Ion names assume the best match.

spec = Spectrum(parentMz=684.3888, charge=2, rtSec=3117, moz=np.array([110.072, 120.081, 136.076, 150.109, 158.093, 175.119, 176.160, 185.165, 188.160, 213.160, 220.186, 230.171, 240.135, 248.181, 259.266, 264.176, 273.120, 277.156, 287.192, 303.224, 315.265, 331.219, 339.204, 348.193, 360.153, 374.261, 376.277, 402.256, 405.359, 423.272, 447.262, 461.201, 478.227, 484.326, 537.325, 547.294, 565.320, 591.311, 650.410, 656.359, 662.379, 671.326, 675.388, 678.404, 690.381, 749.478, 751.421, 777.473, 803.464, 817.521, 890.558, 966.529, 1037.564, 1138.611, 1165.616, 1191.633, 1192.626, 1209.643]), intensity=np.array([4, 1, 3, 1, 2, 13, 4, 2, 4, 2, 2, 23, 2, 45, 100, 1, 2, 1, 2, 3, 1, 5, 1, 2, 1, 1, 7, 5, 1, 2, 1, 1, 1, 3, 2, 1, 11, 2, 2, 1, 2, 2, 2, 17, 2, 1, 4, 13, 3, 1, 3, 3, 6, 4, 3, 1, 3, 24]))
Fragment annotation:
175.119: y1 +R
478.227: y4 +TSD
591.311: y5 +I
690.381: y6 +V
803.464: y7 +L
966.529: y8 +Y
1037.564: y9 +A
331.219: b1 +[TMT6plex]-T
402.256: b2 +A
565.320: b3 +Y
678.404: b4 +L
777.473: b5 +V
890.558: b6 +I
158.093: y1-NH3
273.120: y2-NH3
360.153: y3-NH3
461.201: y4-NH3
303.224: a1
374.261: a2
537.325: a3
650.410: a4
749.478: a5
675.388: parent-H2O^2
348.193: internal AYL
447.262: internal AYLV
136.076: imm(Y)
230.171: cleaved tag
Proposed sequence: [TMT6plex]-TAYLVITSDR
How sure: near certain
Other possibilities: none
Formula: C58[13C]4H103N14[15N]O19 | Calculated mass: 1366.7659 Da | Matched intensity: 36% | Bond coverage: 7 of 9 | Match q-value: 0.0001 | Protein's organism: Bacillus subtilis | Order not fixed by the main ion series: T7-D9

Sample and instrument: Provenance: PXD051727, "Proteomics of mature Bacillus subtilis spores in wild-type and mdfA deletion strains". Species sampled: Bacillus subtilis PY79. Recorded for this sample: strain: PY79; material: mature spores; extract: high pH reversed-phase peptide fraction; fraction: 4. Peptides were generated by digestion with trypsin. Acquired on Orbitrap Fusion.